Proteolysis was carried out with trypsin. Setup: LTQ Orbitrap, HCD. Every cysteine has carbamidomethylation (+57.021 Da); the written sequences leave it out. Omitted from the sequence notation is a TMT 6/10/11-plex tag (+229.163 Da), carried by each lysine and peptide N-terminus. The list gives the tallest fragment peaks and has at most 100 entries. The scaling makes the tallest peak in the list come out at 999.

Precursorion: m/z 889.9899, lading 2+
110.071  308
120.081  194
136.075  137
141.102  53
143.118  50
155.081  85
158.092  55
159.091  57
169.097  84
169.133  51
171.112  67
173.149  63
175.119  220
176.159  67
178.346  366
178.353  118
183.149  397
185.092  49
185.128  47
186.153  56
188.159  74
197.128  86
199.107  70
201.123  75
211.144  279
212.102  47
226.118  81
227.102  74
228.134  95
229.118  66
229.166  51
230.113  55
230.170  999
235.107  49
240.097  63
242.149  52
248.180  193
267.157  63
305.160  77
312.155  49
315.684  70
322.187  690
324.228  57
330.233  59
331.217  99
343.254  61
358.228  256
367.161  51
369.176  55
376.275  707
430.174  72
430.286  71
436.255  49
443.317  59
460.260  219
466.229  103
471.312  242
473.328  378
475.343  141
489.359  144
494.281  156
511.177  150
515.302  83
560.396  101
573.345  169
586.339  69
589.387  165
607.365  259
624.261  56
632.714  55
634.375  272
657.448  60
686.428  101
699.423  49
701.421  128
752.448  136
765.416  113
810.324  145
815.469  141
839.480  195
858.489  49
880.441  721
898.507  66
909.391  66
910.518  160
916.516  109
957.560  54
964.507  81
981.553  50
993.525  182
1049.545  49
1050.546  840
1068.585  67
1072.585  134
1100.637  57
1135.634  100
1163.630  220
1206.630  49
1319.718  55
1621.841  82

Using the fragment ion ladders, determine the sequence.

Charge 2+ and m/z 889.9899 put the neutral mass of the precursor at 1777.965 Da.

Starting from water plus a proton (19.018), the y series reads from the C-terminus:
y1 175.119: +156.101 = R
y2 322.187: +147.068 = F
y ion 964.507: +642.320 = a gap, left open
y ion 1206.630: +242.123 = a mass that would fit E + L/I
y ion 1319.718: +113.088 = L/I
Gap from the last y ion to MH+: 459.25 = a mass that would fit E + T, or M + V, after taking off the terminal +229.16

b series, reading in from the N-terminus, initial value a proton (1.007):
b1 331.217: +330.210 = T with the terminal +229.16
b2 460.260: +129.043 = E
b3 573.345: +113.085 = L/I
b4 686.428: +113.083 = L/I
b5 815.469: +129.041 = E
b6 916.516: +101.047 = T
b8 1100.637: +184.121 = a mass that would fit A + L/I

Joining the ladders at b 1100.637 and y 322.187: 357.16 = a gap, left open

Together the steps give TELLET{184.121}{357.16}FR, with each open stretch written as its mass. L stands for leucine or isoleucine, which have the same mass.

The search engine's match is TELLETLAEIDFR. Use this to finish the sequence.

LA weighs 184.121, for the gap of 184.121.
EID weighs 357.154, for the gap of 357.16.
The whole peptide comes to 1777.966 Da, against 1777.965 measured.

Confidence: 99%
Marked peaks:
m/z 120.08: immonium F
m/z 158.09: y1-NH3
m/z 175.12: y1
m/z 230.17: cleaved tag
m/z 305.16: y2-NH3
m/z 322.19: y2
m/z 331.22: b1
m/z 460.26: b2
m/z 573.35: b3
m/z 686.43: b4
m/z 815.47: b5
m/z 898.51: b6-H2O
m/z 916.52: b6
m/z 964.51: y8
m/z 1100.64: b8
m/z 1206.63: y10
m/z 1319.72: y11